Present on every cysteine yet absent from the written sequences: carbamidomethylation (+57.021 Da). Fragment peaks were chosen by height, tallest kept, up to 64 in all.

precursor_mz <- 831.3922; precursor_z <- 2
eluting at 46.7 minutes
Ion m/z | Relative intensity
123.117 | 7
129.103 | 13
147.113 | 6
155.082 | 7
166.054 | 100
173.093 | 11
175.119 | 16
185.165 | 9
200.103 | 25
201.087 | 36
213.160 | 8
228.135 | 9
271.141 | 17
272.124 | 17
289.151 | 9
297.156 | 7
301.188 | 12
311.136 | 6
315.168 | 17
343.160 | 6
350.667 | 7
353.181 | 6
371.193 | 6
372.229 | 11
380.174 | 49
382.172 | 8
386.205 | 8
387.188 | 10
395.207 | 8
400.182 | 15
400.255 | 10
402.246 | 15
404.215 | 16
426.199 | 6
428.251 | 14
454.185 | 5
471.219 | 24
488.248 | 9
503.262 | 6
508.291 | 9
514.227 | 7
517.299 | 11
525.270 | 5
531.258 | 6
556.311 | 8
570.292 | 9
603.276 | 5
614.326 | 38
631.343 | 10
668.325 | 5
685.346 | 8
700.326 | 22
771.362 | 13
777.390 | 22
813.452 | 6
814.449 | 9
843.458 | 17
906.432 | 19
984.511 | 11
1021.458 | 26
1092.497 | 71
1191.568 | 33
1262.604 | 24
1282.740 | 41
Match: no confident match

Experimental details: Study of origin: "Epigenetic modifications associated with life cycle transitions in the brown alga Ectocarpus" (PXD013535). Sample: Ectocarpus siliculosus. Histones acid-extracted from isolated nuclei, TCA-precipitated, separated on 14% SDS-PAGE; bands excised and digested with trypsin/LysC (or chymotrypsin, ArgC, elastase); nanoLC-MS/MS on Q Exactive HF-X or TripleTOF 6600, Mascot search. Conditions of this sample: strain: Ec32; material: histones from isolated nuclei; extract: acid-extracted histones, SDS-PAGE gel band, protease digest. Proteolysis: trypsin. Acquired on Q Exactive HF-X with HCD.